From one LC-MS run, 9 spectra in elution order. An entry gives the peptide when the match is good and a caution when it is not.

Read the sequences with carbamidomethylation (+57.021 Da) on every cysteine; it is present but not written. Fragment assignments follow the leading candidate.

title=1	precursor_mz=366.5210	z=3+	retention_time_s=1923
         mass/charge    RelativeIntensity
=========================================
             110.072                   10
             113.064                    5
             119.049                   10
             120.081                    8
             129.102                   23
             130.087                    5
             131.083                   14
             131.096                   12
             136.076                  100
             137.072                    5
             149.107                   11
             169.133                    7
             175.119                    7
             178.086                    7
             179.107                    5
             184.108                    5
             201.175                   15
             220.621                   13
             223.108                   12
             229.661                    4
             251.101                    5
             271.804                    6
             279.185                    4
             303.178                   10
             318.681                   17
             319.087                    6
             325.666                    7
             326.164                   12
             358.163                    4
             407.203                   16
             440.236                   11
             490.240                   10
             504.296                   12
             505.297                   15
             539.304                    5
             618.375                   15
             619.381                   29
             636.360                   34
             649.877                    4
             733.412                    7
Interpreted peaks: imm(Y) at 136.076, y_6 at 636.360, y_6²⁺ at 318.681, y_4²⁺ at 220.621, a_2 at 223.108, y_4 at 440.236, imm(H) at 110.072, y_3 at 303.178, y_7 at 733.412, y_1 at 175.119, y_5 at 539.304, b_2 at 251.101
Peptide candidates:
1. YSNPPVHGAR (0.99)

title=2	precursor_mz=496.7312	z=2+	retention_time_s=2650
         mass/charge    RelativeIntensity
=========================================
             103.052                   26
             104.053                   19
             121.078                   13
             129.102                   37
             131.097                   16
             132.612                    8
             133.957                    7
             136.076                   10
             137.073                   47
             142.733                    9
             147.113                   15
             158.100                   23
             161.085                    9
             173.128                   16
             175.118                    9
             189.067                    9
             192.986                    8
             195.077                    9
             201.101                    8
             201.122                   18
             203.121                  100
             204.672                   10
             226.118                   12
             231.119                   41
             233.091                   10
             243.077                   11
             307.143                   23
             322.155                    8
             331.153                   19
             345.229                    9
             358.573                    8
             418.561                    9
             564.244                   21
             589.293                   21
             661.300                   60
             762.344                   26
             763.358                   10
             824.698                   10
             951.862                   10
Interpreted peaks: a_2 at 203.121, y_6 at 661.300, b_2 at 231.119, y_1-H2O at 129.102, y_7 at 762.344, y_2 at 307.143, y_5 at 564.244, y_6²⁺ at 331.153, imm(M) at 104.053, internal VT at 201.122, internal VT-CO at 173.128, y_1 at 147.113, internal PGA at 226.118
Peptide candidates:
1. MVTPGAECK (0.99)

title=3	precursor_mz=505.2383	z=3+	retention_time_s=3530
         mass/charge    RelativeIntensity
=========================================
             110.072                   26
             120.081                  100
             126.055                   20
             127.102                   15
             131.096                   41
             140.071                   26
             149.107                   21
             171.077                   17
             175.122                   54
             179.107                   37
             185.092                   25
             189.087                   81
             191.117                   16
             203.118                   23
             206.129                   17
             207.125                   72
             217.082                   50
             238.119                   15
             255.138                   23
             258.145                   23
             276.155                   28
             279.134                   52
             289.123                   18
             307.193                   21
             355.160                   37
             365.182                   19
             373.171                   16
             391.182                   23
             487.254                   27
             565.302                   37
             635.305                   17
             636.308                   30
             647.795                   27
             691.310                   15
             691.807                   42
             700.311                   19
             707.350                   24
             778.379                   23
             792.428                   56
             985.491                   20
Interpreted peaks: imm(F) at 120.081, y_1 at 175.122, y_11²⁺ at 647.795, imm(H) at 110.072, y_8 at 985.491, a_2 at 191.117
Peptide candidates:
1. FADGHPVHTDFNR via the M+1 peak (0.30)
2. something unlisted (0.70)

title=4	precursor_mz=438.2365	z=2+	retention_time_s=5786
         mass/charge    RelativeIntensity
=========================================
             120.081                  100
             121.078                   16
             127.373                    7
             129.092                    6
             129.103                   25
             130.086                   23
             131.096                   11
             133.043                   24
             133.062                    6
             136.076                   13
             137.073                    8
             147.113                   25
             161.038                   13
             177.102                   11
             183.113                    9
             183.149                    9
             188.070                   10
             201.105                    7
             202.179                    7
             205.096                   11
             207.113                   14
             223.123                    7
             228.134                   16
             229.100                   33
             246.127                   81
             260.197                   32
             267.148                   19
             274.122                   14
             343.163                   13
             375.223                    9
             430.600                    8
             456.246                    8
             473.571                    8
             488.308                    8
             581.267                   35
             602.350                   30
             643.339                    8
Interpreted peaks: a_2 at 246.127, y_2 at 260.197, y_5 at 602.350, y_1-H2O at 129.103, y_1 at 147.113, a_1 at 133.043, y_1-NH3 at 130.086, b_2 at 274.122, internal NLD at 343.163, y_3 at 375.223, internal INLD at 456.246, y_4 at 488.308
Peptide candidates:
1. CINLDLK (0.99)

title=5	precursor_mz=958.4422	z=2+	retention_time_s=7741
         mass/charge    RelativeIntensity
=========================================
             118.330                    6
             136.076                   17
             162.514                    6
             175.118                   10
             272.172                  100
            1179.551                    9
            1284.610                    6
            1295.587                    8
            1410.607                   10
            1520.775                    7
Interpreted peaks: y_2 at 272.172, imm(Y) at 136.076, y_1 at 175.118, y_10 at 1179.551
Peptide candidates:
1. VGYSVDDGQETTYLDPR via the M+1 peak (0.60)
2. something unlisted (0.40)

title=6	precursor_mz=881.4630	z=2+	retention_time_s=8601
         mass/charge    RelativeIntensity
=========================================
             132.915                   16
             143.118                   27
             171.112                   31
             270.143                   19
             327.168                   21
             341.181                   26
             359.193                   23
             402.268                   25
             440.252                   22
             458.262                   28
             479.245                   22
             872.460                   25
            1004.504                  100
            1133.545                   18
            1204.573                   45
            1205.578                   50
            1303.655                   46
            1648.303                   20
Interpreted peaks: y_9 at 1004.504, y_11 13C at 1205.578, y_12 at 1303.655, y_11 at 1204.573, b_2 at 171.112, b_5 at 458.262, a_2 at 143.118, p-NH3²⁺ at 872.460, y_4 at 402.268, b_5-H2O at 440.252, b_4-H2O at 327.168, y_10 at 1133.545
Peptide candidates:
1. AVSSLVAEPENFDVGVK via the M+1 peak (0.90)

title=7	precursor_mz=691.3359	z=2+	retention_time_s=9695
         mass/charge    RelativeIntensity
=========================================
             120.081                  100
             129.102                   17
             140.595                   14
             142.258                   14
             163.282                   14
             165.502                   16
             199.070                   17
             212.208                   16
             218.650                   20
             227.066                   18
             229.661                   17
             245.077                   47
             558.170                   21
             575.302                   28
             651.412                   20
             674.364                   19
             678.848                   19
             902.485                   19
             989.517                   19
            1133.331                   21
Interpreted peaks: imm(F) at 120.081, b_2 at 245.077, y_5 at 575.302, y_9 at 989.517, y_6 at 674.364, y_8 at 902.485, b_2-H2O at 227.066, y_1-H2O at 129.102
Peptide candidates:
1. EDFSDLVAEVEK via the M+1 peak (0.90)

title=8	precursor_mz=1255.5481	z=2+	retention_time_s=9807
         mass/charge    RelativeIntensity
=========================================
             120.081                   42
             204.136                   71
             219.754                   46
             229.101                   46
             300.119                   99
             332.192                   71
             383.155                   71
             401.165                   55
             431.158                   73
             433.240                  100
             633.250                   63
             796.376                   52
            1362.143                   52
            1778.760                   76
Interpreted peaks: y_5 at 433.240, internal PSD at 300.119, b_4 at 431.158, y_2 at 204.136, y_4 at 332.192, b_6 at 633.250, internal PSDT at 401.165, y_8 at 796.376, b_2 at 229.101, imm(F) at 120.081
Peptide candidates:
1. MPSDTTVGGGDDAFNTFFSETGAGK via the M+1 peak (0.60)
2. MPSDTTVGGGDDAFN(deam)TFFSETGAGK (0.30)

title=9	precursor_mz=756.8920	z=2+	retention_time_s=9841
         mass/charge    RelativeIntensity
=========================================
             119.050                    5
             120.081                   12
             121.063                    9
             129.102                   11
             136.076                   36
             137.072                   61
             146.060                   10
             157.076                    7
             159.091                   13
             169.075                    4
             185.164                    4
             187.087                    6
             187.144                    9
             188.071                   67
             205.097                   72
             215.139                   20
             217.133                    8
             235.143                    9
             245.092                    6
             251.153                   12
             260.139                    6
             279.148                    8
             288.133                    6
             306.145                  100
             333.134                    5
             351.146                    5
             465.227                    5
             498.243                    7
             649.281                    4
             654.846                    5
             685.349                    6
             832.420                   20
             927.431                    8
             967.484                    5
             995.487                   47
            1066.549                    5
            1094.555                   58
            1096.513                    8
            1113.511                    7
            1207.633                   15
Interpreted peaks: y_2 at 306.145, y_1 at 205.097, b_9 at 1094.555, b_8 at 995.487, imm(Y) at 136.076, b_7 at 832.420, internal IT at 215.139, b_10 at 1207.633, imm(W) at 159.091, imm(F) at 120.081, internal IT-CO at 187.144, b_8²⁺ at 498.243, b_6 at 685.349, y_1-H2O at 187.087, y_2-H2O at 288.133, b_11²⁺ at 654.846, a_8 at 967.484, a_9 at 1066.549
Peptide candidates:
1. KAQVEEFYVITW (0.99)

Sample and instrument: The sample analysed here came from Physcomitrium patens. 15N metabolic labelling of protonema, mill homogenisation, SDS extraction, FASP tryptic digestion; nanoLC C18 50 cm gradient on Q Exactive Plus, positive mode, top-12 HCD data-dependent acquisition. Peptides were generated by digestion with trypsin. The experiment used HCD for fragmentation.